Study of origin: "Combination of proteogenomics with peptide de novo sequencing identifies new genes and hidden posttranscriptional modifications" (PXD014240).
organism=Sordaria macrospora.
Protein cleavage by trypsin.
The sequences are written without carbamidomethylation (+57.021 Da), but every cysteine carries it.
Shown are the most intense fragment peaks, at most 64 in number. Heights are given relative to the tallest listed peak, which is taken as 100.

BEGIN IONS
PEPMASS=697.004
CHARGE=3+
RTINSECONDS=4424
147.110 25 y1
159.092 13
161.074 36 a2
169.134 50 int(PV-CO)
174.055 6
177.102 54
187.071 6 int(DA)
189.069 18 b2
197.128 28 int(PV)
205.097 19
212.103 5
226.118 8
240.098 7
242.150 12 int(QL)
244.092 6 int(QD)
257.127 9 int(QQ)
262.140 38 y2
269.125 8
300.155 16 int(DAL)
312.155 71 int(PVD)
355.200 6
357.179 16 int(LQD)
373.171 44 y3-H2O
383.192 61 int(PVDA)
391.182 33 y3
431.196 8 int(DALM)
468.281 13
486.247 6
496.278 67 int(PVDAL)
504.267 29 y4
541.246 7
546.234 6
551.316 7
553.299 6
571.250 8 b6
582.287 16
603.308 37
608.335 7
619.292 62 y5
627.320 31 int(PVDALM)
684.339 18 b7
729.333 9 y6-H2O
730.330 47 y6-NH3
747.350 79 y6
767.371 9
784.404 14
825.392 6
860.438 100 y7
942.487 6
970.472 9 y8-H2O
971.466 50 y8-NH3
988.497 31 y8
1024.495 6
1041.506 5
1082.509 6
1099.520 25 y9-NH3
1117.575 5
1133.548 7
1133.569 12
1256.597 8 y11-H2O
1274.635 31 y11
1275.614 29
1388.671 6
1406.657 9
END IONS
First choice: GMPVDALMGTQQLQDIEDK
P(correct): 99%
Modifications: none | Formula: C87H145N23O32S2 | Theoretical neutral mass: 2087.9867 Da | Explained intensity: 76% | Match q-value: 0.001